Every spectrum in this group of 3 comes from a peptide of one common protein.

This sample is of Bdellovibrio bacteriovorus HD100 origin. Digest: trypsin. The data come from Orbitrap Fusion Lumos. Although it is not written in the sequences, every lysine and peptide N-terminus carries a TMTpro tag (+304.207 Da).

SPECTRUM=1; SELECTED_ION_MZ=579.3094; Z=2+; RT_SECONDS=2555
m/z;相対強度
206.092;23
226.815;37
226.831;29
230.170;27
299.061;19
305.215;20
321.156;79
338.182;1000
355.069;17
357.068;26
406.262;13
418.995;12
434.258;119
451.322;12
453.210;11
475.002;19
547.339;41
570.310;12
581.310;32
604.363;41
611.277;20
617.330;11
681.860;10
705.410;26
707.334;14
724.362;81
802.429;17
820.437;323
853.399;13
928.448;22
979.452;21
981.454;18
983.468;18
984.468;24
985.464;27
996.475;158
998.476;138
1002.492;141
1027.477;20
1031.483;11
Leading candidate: ELGTDYR
Assignment confidence: 95%
Matched peaks: 305.215 (tag ion), 321.156 (y2-NH3), 338.182 (y2), 406.262 (a1), 434.258 (b1), 453.210 (y3), 547.339 (b2), 570.310 (precursor-H2O(2+)), 604.363 (b3), 611.277 (y5), 705.410 (b4), 707.334 (y6-NH3), 724.362 (y6), 802.429 (b5-H2O), 820.437 (b5)

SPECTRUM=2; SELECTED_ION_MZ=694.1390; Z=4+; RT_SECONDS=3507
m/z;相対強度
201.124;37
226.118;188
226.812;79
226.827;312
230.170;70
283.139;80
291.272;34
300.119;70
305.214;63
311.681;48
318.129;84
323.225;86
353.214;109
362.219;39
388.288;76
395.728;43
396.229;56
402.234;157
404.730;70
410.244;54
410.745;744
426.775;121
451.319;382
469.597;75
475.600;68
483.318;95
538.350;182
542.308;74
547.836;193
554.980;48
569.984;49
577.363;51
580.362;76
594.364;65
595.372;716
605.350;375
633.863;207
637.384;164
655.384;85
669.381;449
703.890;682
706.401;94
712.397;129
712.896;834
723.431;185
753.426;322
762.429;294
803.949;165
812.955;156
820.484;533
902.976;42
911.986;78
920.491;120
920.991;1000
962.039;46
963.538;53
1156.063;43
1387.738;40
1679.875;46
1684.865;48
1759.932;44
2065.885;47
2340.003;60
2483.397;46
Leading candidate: KDIEDGASVTTDLPQGSK
Assignment confidence: 99%
Matched peaks: 201.124 (int. VT), 226.118 (int. PQ), 283.139 (int. PQG), 300.119 (int. TTD-H2O), 305.214 (tag ion), 318.129 (int. TTD), 353.214 (y4-H2O(2+)), 362.219 (y4(2+)), 402.234 (y5-NH3(2+)), 410.745 (y5(2+)), 426.775 (b2(2+)), 451.319 (y1), 483.318 (b3(2+)), 538.350 (y2), 547.836 (b4(2+)), 577.363 (y3-H2O), 595.372 (y3), 605.350 (b5(2+)), 633.863 (b6(2+)), 669.381 (b7(2+)), 703.890 (b8-H2O(2+)), 706.401 (y4-NH3), 712.896 (b8(2+)), 723.431 (y4), 753.426 (b9-H2O(2+)), 762.429 (b9(2+)), 803.949 (b10-H2O(2+)), 812.955 (b10(2+)), 820.484 (y5), 911.986 (b12-H2O(2+)), 920.991 (b12(2+)), 1679.875 (y14)

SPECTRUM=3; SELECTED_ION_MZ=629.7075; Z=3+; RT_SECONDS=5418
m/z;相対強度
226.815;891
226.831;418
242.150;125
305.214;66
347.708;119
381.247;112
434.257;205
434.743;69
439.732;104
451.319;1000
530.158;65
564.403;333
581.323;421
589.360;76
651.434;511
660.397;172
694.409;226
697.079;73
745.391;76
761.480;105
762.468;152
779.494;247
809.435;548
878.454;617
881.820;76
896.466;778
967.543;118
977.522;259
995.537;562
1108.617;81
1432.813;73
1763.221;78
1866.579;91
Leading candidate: EFLDSVIQSIK
Assignment confidence: 99%
Matched peaks: 242.150 (int. IQ), 305.214 (tag ion), 381.247 (y4-H2O(2+)), 434.257 (b1), 451.319 (y1), 564.403 (y2), 581.323 (b2), 651.434 (y3), 694.409 (b3), 761.480 (y4-H2O), 762.468 (y4-NH3), 779.494 (y4), 809.435 (b4), 878.454 (b5-H2O), 896.466 (b5), 967.543 (a6), 977.522 (b6-H2O), 995.537 (b6), 1108.617 (b7)

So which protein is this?
Sensory/regulatory protein RpfC (Bd0596, Q6MQ84).

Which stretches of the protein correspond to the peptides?
KDIEDGASVTTDLPQGSK (119-136), ELGTDYR (267-273), EFLDSVIQSIK (389-399).

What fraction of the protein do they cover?
They cover 36 of 909 residues (4%).